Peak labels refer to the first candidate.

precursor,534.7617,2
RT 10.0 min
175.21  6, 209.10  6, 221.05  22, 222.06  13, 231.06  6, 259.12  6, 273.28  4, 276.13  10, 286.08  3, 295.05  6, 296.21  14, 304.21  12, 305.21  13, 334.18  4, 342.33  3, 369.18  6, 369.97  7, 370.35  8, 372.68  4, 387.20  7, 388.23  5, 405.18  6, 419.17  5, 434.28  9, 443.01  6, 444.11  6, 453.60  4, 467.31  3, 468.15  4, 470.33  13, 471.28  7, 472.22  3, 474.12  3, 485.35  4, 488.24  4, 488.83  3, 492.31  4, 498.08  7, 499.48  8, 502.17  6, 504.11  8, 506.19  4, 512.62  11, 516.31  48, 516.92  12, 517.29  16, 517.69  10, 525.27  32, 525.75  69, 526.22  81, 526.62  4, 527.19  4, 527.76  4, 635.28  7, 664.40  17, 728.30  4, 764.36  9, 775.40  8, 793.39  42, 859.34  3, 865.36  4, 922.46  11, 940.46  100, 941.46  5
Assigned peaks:
259.12: b2-NH3
276.13: b2
305.21: y3
387.20: b3-H2O
405.18: b3
434.28: y4
488.24: b4-H2O
526.22: precursor-H2O^2
635.28: b5
664.40: y6
764.36: b6
775.40: y7-H2O
793.39: y7
865.36: b7
922.46: b8
940.46: y8
941.46: y8 isotope
Interpretation: KFETEETGK (confidence 99%)
Modified residues: none
Elemental formula: C46H73N11O18
Calculated monoisotopic mass: 1067.5135 Da
Precursor error: -4.4 ppm
Share of listed intensity explained: 43%
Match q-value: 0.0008
Protein's organism: Prymnesium parvum
Precursor neutral mass: 1067.509 Da
Order not fixed by the main ion series: T4-E5

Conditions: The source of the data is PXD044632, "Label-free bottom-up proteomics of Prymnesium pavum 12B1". The sample under study is from Prymnesium parvum. The sample: strain: 12B1; material: lyophilized cell pellet; extract: tryptic peptides (urea/SDS lysate). For digestion, trypsin was used. The mass spectrometer used was Orbitrap Fusion, with CID as the fragmentation method. Expect fragment mass errors of up to 0.5 m/z.